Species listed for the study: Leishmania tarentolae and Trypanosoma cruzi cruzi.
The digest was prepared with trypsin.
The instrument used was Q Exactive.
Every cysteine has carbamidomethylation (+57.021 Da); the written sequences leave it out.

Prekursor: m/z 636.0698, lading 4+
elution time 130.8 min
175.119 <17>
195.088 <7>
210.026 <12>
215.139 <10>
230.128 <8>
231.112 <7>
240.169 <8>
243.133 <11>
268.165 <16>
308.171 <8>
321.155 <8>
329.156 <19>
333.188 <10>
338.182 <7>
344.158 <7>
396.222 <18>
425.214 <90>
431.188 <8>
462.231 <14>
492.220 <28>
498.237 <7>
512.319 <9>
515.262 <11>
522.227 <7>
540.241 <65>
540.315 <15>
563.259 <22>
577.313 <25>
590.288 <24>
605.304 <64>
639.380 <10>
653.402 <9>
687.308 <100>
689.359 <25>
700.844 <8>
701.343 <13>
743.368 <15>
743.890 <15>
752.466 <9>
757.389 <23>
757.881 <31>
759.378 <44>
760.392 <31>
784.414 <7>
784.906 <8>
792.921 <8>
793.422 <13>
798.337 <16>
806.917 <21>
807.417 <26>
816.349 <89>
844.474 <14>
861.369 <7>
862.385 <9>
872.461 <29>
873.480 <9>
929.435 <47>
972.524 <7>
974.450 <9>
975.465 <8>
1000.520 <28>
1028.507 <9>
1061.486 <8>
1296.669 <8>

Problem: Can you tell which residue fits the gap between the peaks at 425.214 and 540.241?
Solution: The gap comes to 115.027. The residue that fits is aspartate (D), residue mass 115.027.

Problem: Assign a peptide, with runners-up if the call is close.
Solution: WAKEWCLSGKGPIVLEFDSYR
Probability: 99%
Lower-ranked matches: -

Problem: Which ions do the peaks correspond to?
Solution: 175.119 [y1 +R], 338.182 [y2 +Y], 425.214 [y3 +S], 540.241 [y4 +D], 687.308 [y5 +F], 344.158 [y5++], 816.349 [y6 +E], 929.435 [y7 +L], 1028.507 [y8 +V], 784.414 [y14++], 515.262 [b4], 701.343 [b5 +W], 861.369 [b6 +C], 431.188 [b6++], 974.450 [b7 +L], 1061.486 [b8 +S], 700.844 [b12++], 757.389 [b13++ +I], 806.917 [b14++ +V], 321.155 [y2-NH3], 522.227 [y4-H2O], 798.337 [y6-H2O], 498.237 [b4-NH3], 230.128 [a2], 215.139 [internal LE-CO], 243.133 [internal LE], 268.165 [internal GPI], 807.417 [b14++ isotope]

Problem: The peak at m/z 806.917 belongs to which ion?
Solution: m/z 806.917: b14++, the first 14 residues (WAKEWCLSGKGPIV), charge 2+.

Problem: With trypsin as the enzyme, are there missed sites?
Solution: 2, C-terminal to K3 and K10.

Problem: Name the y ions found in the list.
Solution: y1, y2, y3, y4, y5, y6, y7, y8 and y14.